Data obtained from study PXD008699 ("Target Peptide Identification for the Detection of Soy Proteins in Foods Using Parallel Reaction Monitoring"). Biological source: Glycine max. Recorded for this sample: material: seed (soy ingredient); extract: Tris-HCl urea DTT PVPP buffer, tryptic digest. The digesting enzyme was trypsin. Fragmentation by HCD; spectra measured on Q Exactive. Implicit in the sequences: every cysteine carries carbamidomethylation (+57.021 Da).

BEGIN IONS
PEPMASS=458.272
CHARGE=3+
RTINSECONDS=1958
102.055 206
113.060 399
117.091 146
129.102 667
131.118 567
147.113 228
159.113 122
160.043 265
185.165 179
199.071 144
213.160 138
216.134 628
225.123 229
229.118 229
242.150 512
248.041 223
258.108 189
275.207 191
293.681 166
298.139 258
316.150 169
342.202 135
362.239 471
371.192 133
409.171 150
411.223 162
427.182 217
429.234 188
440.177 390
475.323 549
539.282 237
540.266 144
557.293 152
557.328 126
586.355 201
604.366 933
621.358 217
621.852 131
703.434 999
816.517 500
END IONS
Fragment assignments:
y1: 147.113
y2: 275.207
y3: 362.239
y4: 475.323
y5: 604.366
y6: 703.434
y7: 816.517
b2: 242.150
b3: 371.192
b5: 557.293
y1-H2O: 129.102
y5-H2O: 586.355
y5-H2O++: 293.681
y10-H2O++: 557.328
y11-H2O++: 621.358
y11-NH3++: 621.852
b2-NH3: 225.123
b5-H2O: 539.282
b5-NH3: 540.266
int VI-CO: 185.165
int VI: 213.160
int SK: 216.134
int VE: 229.118
int QE: 258.108
int ESV-H2O: 298.139
int ESV: 316.150
int IVE: 342.202
int ESVI: 429.234
E immonium: 102.055
Assignment: LQESVIVEISKK
Probability correct: 0.99
Formula: C61H109N15O20; Explained intensity: 77%; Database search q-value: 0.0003; Neutral mass: 1371.794 Da